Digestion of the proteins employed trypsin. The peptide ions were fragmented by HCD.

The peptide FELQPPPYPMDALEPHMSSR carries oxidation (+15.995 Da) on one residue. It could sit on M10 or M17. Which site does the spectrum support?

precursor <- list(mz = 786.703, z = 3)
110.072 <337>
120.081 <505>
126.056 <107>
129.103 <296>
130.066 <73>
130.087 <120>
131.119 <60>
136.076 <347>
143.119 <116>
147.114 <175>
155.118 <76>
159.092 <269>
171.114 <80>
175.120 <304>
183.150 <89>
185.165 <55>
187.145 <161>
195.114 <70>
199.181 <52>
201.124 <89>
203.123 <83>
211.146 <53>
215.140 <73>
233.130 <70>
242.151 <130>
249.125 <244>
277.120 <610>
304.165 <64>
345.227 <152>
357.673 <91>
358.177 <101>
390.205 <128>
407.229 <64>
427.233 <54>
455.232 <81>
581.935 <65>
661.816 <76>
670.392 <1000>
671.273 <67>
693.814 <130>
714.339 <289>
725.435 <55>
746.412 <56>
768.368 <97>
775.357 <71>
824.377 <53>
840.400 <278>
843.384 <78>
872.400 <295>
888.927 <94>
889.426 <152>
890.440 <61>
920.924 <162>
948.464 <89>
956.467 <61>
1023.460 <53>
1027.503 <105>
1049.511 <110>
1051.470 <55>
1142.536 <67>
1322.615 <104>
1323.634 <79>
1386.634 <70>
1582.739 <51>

What is seen for y6++ at 357.673, y6 at 714.339 and y9 at 1027.503 fits M10 and does not fit M17. M10 is the site: FELQPPPYPM[Oxidation]DALEPHMSSR.

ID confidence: 99%
Explained peaks: imm. H (110.072); imm. F (120.081); imm. Y (136.076); y1 (175.120); int. PP (195.114); int. LQ (242.151); a2 (249.125); b2 (277.120); y6++ (357.673); int. PPY (358.177); b3 (390.205); int. PPPY (455.232); y12-CH4SO++ (661.816); y12++ (693.814); y6 (714.339); y15-CH4SO++ (840.400); y7 (843.384); y15++ (872.400); y16-CH4SO++ (888.927); y16-CH4SO++ 13C (889.426); y16++ (920.924); y8 (956.467); y9 (1027.503); y10 (1142.536); y12-CH4SO (1322.615); y12 (1386.634); y14-CH4SO (1582.739)